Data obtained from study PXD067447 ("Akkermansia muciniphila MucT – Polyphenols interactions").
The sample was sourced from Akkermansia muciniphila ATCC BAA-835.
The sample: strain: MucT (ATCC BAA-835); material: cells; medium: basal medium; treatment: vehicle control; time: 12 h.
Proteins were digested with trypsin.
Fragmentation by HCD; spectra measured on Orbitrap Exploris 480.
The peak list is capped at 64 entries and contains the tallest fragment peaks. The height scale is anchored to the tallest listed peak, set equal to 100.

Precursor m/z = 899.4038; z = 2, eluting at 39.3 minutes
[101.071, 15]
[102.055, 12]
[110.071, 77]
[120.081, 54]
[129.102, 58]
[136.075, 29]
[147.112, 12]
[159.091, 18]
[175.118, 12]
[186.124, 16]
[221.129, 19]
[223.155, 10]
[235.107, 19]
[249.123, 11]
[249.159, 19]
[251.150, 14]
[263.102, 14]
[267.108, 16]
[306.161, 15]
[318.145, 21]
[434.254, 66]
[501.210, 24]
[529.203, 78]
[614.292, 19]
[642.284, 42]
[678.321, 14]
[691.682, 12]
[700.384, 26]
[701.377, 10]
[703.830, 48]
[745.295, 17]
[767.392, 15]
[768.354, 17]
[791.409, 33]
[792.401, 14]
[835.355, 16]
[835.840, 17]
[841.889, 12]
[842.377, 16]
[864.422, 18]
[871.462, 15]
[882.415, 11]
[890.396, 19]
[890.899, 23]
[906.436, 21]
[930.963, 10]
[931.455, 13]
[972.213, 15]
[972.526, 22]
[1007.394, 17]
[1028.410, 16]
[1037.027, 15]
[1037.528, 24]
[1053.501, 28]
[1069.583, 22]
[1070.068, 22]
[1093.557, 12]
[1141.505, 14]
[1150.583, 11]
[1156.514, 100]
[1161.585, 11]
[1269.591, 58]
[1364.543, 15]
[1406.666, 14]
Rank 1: DFEHLCFDIEDMRK (0.99)
Mods: none | Molecular formula: C78H116N20O25S2 | Calculated monoisotopic mass: 1796.7862 Da | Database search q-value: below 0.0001 | Species: Akkermansia muciniphila | Neutral mass: 1796.793 Da
Labelled peaks:
102.055 immonium E
110.071 immonium H
120.081 immonium F
129.102 y1-H2O
147.112 y1
223.155 HL-CO internal
235.107 a2
251.150 HL internal
263.102 b2
267.108 EH internal
434.254 y3
501.210 a4
529.203 b4
614.292 a5
642.284 b5
678.321 y5
703.830 y11(2+)
745.295 b6
768.354 y12(2+)
791.409 y6
841.889 y13(2+)
890.396 precursor-H2O(2+)
890.899 precursor-NH3(2+)
906.436 y7
1007.394 b8
1053.501 y8
1156.514 y9
1269.591 y10
1364.543 b11
1406.666 y11